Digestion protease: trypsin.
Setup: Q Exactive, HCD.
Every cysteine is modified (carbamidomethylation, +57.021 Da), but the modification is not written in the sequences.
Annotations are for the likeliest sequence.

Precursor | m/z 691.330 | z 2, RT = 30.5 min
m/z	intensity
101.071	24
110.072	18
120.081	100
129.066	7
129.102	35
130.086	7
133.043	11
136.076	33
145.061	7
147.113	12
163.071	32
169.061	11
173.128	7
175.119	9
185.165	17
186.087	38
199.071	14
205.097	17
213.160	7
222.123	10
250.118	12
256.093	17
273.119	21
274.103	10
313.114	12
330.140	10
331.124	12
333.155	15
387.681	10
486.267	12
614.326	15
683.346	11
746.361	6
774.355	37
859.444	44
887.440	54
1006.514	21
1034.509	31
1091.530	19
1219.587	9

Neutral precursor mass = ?
Multiplying (m/z − 1.00728) by 2 gives a neutral mass of 1380.645 Da.

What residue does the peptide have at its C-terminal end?
Glycine, G.

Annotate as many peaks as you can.
163.07 = y2 +SG, 486.27 = b4, 614.33 = b6 +GA, 774.36 = b7 +C, 387.68 = b7²⁺, 887.44 = b8 +I, 1034.51 = b9 +F, 1091.53 = b10 +G, 1219.59 = b11 +Q, 145.06 = y2-H2O, 273.12 = y3-H2O, 274.10 = y3-NH3, 330.14 = y4-H2O, 331.12 = y4-NH3, 746.36 = a7, 859.44 = a8, 1006.51 = a9, 129.07 = internal-GA, 186.09 = internal-GQ, 205.10 = internal-FG, 333.16 = internal-FGQ, 101.07 = imm Q, 120.08 = imm F, 133.04 = imm C(cam)

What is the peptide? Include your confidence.
- SRLEGACIFGQSG | confident